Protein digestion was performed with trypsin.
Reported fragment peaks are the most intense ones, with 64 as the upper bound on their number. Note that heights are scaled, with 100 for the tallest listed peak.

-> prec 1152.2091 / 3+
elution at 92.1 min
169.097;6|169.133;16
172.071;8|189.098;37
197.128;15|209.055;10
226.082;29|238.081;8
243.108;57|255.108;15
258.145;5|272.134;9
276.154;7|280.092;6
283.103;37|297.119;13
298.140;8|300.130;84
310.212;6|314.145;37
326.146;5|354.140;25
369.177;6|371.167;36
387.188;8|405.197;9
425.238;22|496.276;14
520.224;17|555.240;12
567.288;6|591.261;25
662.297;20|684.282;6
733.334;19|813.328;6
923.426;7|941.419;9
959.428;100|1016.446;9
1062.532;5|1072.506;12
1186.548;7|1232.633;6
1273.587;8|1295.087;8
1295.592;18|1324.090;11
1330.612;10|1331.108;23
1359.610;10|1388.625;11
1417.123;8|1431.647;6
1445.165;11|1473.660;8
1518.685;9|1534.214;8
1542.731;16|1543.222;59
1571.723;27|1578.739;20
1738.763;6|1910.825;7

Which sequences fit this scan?
(cam)-NQAPVLDAPFANHLGNGYSASSNLPEAAADEEK
Probability correct: 85%
Close rivals: none close

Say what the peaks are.
mz,ion
959.428,y9
300.130,b2
283.103,b2-NH3
371.167,b3
354.140,b3-NH3
591.261,y5
1331.108,y26++ 13C
425.238,internal-PVLD
662.297,y6
733.334,y7
1295.592,y25++ 13C
520.224,y4
169.133,internal-PV-CO
1542.731,y30++
197.128,internal-PV
496.276,internal-PVLDA
555.240,internal-PEAAAD
1072.506,y10
1330.612,y26++
941.419,y9-H2O
1518.685,y15
272.134,a2
405.197,y3
172.071,b1
298.140,internal-PEA
1534.214,y30-NH3++
387.188,y3-H2O
1295.087,y25++
1273.587,y12
276.154,y2
1186.548,y11
1738.763,y17
369.177,internal-PEAA
310.212,internal-PVL
567.288,b5
1431.647,y14
169.097,internal-AP
258.145,y2-H2O

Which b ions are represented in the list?
b1, b2, b3 and b5.

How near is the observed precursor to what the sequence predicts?
The theoretical value, m/z 1152.2097, yields a relative error of -0.5 ppm.

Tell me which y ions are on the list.
y2, y3, y4, y5, y6, y7, y9, y10, y11, y12, y14, y15, y17, y25, y26 and y30.

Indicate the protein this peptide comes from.
Calcium-binding EF hand family protein (ATEH1, Q9LM78), residues 508 to 540; the same sequence is also encoded elsewhere (other genes: 4).